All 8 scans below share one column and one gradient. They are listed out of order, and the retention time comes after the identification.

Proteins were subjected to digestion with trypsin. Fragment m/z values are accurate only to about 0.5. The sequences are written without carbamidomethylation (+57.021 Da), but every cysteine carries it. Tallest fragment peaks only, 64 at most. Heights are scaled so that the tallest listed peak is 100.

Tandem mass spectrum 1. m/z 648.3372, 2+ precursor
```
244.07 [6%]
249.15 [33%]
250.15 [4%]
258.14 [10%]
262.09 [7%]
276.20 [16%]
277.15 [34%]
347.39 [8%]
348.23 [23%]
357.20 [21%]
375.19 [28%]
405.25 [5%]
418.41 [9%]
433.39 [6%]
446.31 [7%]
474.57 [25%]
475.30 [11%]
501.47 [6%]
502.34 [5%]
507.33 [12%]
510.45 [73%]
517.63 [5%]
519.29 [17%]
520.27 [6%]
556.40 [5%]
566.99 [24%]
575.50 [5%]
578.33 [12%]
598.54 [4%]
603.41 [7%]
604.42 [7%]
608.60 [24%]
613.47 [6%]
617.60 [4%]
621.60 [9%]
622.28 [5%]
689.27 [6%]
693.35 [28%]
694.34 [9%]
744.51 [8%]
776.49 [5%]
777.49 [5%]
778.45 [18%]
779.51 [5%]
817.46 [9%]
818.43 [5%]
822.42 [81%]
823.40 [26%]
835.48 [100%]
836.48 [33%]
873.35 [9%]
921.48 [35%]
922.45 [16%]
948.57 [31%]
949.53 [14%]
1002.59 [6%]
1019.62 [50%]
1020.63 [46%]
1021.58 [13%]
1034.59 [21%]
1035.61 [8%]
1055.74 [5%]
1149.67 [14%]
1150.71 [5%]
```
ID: YLALGMKNEEK, 90% or YIALGMKNEEK, 5%
Peak assignments, assuming the first:
- a2+, 249.15
- y2-H2O+, 258.14
- y2+, 276.20
- b2+, 277.15
- b3+, 348.23
- y3+, 405.25
- y7++, 418.41
- a4+, 433.39
- y9++, 510.45
- y4+, 519.29
- y4+ 13C, 520.27
- y10++, 566.99
- b7+, 777.49
- y6+, 778.45
- y6+ 13C, 779.51
- y7-H2O+, 817.46
- y7+, 835.48
- y7+ 13C, 836.48
- y8+, 948.57
- y8+ 13C, 949.53
- y9+, 1019.62
- b10+, 1149.67
- b10+ 13C, 1150.71
RT: 33.6 min

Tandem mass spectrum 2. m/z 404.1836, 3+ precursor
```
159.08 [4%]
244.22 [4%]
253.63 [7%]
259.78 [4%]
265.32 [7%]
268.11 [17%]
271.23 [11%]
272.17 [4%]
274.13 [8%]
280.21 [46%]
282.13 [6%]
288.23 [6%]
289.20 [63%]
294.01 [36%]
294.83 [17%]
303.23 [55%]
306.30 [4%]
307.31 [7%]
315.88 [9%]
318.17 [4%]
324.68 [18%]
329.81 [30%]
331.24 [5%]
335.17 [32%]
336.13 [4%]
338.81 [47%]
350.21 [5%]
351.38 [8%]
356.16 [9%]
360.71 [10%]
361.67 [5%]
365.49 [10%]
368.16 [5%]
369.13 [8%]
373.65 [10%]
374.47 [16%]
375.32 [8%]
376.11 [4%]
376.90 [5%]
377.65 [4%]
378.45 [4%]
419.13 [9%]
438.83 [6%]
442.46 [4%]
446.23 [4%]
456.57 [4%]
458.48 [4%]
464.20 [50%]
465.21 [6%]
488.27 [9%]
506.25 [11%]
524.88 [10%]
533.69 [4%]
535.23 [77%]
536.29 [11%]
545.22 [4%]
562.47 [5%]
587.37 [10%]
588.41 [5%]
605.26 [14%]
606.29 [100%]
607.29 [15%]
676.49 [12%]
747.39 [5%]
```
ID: SGHHSVAAECR, 99%
Peak assignments:
- b5++, 253.63
- y4++, 268.11
- b3+, 282.13
- b6++, 303.23
- y2-NH3+, 318.17
- b7-H2O++, 329.81
- y2+, 335.17
- b7++, 338.81
- b8++, 374.47
- b4+, 419.13
- b9++, 438.83
- y3-H2O+, 446.23
- y3+, 464.20
- b5+, 506.25
- y9-H2O++, 524.88
- y4+, 535.23
- y4+ 13C, 536.29
- y10++, 562.47
- b6+, 605.26
- y5+, 606.29
- y5+ 13C, 607.29
- b8+, 747.39
RT: 9.0 min

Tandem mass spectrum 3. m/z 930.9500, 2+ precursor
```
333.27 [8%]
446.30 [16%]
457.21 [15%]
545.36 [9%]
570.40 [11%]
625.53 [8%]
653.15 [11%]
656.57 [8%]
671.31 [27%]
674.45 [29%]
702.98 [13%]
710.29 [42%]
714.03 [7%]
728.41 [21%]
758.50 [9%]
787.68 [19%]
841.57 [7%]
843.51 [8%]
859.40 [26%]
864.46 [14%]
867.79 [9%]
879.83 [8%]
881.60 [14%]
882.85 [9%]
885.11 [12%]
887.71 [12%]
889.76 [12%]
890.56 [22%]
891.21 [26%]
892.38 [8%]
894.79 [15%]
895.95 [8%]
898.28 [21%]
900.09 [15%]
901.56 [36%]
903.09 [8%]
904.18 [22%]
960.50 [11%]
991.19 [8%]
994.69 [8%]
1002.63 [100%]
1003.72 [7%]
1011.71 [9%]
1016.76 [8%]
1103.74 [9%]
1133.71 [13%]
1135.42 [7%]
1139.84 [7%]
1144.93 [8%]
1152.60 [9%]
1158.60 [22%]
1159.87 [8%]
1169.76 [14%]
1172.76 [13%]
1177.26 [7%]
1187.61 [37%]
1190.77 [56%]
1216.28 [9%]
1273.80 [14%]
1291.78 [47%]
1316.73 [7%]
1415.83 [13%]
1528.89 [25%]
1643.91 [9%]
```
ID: [Gln->pyro-Glu]-QTDELTGMTNIEVLDAK, 99%
Peak assignments:
- y3+, 333.27
- y4+, 446.30
- b4+, 457.21
- y5+, 545.36
- b5+, 570.40
- y6-H2O+, 656.57
- b6+, 671.31
- y6+, 674.45
- y13++, 702.98
- b7-H2O+, 710.29
- b7+, 728.41
- y14-H2O++, 758.50
- y7+, 787.68
- b8-H2O+, 841.57
- b8+, 859.40
- y8+, 901.56
- b9+, 960.50
- y9+, 1002.63
- y9+ 13C, 1003.72
- y10+, 1133.71
- y11-H2O+, 1172.76
- b11+, 1187.61
- y11+, 1190.77
- y12-H2O+, 1273.80
- y12+, 1291.78
- b12+, 1316.73
- b13+, 1415.83
- b14+, 1528.89
- b15+, 1643.91
RT: 68.9 min

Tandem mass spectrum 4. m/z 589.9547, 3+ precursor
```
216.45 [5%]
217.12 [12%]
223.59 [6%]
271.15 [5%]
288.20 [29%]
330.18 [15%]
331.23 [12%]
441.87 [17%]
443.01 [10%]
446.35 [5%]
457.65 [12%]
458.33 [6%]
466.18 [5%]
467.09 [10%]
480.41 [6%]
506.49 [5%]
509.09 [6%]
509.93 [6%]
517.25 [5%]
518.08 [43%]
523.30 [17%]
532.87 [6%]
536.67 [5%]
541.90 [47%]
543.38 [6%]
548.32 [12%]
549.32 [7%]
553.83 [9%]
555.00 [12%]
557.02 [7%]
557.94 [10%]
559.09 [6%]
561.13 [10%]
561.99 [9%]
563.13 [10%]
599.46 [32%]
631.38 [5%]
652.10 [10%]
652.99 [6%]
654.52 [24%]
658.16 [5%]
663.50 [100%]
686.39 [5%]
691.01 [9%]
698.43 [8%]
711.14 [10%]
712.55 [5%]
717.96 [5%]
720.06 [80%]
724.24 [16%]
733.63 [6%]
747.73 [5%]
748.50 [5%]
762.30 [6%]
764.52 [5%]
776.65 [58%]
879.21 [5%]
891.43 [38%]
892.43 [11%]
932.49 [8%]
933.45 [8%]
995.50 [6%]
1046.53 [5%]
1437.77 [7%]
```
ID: SELLKDAETYGDDRR, 99%
Peak assignments:
- b2+, 217.12
- y3++, 223.59
- b3+, 330.18
- y2+, 331.23
- y7++, 441.87
- y3+, 446.35
- y8++, 506.49
- y13+++, 518.08
- y9-H2O++, 532.87
- y9++, 541.90
- y14+++ or y4+, 561.13
- y10++, 599.46
- y11-H2O++, 654.52
- y11++, 663.50
- b6+, 686.39
- y12++, 720.06
- y13++, 776.65
- b13+, 1437.77
RT: 38.1 min

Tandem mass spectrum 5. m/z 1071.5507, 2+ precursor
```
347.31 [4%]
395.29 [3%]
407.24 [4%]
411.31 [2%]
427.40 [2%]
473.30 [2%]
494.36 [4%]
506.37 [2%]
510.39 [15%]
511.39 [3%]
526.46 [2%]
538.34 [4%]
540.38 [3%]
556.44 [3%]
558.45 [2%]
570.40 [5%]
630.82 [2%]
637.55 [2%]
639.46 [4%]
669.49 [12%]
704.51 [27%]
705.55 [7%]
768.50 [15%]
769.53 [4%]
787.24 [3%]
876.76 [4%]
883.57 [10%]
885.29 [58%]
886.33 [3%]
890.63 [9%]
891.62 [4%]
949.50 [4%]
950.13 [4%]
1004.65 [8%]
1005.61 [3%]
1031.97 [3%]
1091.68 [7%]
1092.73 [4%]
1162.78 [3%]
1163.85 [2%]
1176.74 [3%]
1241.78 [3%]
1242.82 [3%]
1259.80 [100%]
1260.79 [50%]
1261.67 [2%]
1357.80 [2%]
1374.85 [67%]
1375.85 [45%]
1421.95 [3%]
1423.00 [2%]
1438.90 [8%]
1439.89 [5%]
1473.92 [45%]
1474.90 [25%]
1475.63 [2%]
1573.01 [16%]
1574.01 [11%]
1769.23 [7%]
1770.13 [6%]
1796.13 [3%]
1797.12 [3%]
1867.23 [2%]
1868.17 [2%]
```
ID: MLEPVVVDPASNWPLFAEK, 99%
Peak assignments:
- y3+, 347.31
- y4+, 494.36
- b5+, 570.40
- b6+, 669.49
- y6+, 704.51
- y6+ 13C, 705.55
- b7+, 768.50
- b7+ 13C, 769.53
- y14++, 787.24
- b8+, 883.57
- y16++, 885.29
- y7+, 890.63
- y7+ 13C, 891.62
- y8+, 1004.65
- y8+ 13C, 1005.61
- y9+, 1091.68
- y9+ 13C, 1092.73
- y10+, 1162.78
- y10+ 13C, 1163.85
- y11-H2O+, 1241.78
- y11+, 1259.80
- y11+ 13C, 1260.79
- y12-NH3+, 1357.80
- y12+, 1374.85
- y12+ 13C, 1375.85
- b13+, 1438.90
- b13+ 13C, 1439.89
- y13+, 1473.92
- y13+ 13C, 1474.90
- y14+, 1573.01
- y14+ 13C, 1574.01
- b16+, 1796.13
- b16+ 13C, 1797.12
RT: 73.0 min

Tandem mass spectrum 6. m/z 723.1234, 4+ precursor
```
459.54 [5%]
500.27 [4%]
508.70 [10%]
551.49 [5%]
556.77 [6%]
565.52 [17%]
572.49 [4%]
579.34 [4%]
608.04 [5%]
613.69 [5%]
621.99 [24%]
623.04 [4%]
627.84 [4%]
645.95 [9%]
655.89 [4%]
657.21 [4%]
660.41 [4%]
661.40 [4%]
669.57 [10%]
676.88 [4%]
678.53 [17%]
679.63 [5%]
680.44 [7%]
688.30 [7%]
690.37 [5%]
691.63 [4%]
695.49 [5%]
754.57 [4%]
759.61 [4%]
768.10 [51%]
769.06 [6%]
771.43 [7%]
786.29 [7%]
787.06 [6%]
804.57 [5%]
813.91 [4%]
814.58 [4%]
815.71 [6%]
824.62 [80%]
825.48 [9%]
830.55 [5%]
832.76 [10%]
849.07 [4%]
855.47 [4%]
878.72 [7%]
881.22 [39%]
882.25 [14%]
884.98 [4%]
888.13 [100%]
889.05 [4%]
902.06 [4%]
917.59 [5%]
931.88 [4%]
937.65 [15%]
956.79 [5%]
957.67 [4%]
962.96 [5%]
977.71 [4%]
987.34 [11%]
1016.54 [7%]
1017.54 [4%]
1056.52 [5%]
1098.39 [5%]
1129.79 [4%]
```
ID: NNPEVHLIVLLIDERPEEVTEM[Oxidation]QR, 99%
Peak assignments:
- b9++, 508.70
- b10++, 565.52
- y4+, 579.34
- b11++, 621.99
- y10++, 645.95
- b12-H2O++, 669.57
- b12++, 678.53
- y5+, 680.44
- y12++, 768.10
- y13++, 824.62
- y14++, 881.22
- y22+++, 888.13
- b8+, 917.59
- y15++, 937.65
- y16++, 987.34
- b9+, 1016.54
- b9+ 13C, 1017.54
RT: 71.1 min

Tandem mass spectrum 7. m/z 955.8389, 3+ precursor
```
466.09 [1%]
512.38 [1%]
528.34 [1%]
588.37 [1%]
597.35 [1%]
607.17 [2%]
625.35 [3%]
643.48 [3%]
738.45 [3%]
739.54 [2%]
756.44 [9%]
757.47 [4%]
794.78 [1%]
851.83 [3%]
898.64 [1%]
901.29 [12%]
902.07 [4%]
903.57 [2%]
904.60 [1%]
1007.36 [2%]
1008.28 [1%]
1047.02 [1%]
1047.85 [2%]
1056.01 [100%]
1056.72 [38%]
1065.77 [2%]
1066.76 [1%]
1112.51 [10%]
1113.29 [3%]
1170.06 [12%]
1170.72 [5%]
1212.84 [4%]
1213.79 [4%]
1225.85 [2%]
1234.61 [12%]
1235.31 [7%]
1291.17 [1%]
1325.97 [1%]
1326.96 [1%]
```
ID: GLDIEDLPLVVNFDLPIVAEDYIHR, 99%
Peak assignments:
- b6-H2O+, 625.35
- b6+, 643.48
- b7-H2O+, 738.45
- b7-H2O+ 13C, 739.54
- b7+, 756.44
- b7+ 13C, 757.47
- y14++, 851.83
- y15++, 901.29
- y7+, 903.57
- y7+ 13C, 904.60
- y18++, 1056.01
- b10+, 1065.77
- b10+ 13C, 1066.76
- y19++, 1112.51
- y20++, 1170.06
- y10+, 1212.84
- y10+ 13C, 1213.79
- y21++, 1234.61
RT: 74.6 min

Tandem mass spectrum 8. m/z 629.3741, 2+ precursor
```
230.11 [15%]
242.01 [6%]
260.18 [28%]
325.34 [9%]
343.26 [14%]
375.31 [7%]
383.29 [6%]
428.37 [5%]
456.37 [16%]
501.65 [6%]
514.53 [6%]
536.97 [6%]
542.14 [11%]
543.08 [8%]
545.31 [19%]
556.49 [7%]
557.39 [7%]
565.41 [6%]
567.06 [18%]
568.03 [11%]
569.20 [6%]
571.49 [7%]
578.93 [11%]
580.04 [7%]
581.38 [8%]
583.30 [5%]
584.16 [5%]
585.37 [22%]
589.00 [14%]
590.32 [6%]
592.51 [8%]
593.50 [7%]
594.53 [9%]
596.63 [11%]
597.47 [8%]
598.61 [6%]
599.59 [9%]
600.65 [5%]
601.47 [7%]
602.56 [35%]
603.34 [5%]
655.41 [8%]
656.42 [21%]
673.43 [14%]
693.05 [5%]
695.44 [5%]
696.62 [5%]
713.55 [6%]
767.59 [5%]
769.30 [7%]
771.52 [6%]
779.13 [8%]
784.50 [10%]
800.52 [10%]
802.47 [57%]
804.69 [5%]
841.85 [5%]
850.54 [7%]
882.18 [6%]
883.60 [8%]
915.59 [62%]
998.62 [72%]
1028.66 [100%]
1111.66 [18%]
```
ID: TKLIEQGIDIK, 99%
Peak assignments:
- b2+, 230.11
- y2+, 260.18
- b3-H2O+, 325.34
- b3+, 343.26
- y3+, 375.31
- a4+, 428.37
- b4+, 456.37
- y5+, 545.31
- a5+, 557.39
- y10++, 578.93
- b5+, 585.37
- y6-H2O+, 655.41
- y6-NH3+, 656.42
- y6+, 673.43
- b6-H2O+, 695.44
- b6+, 713.55
- y7-H2O+, 784.50
- y7+, 802.47
- b8+, 883.60
- y8+, 915.59
- b9+, 998.62
- y9+, 1028.66
- b10+, 1111.66
RT: 40.1 min